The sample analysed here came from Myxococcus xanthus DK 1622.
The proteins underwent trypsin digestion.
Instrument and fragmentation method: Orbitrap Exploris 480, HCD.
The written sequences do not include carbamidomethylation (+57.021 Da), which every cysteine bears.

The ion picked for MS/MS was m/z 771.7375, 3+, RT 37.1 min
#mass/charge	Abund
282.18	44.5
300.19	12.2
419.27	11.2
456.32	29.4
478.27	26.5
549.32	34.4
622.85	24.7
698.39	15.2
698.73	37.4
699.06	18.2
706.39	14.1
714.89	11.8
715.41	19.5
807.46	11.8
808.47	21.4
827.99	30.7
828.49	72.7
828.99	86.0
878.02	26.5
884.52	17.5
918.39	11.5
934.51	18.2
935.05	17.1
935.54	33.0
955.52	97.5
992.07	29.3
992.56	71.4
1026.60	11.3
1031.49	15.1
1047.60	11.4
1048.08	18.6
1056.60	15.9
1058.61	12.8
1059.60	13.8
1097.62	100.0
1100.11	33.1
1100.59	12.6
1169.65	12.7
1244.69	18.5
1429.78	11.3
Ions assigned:
- 955.52: y8
- 478.27: y8 2+
- 1169.65: y10 +TL
- 1100.11: y21 2+
- 918.39: b11
- 1031.49: b12 +L
Best candidate: GGGAPASYDAALLTLPEEQALLR - 60%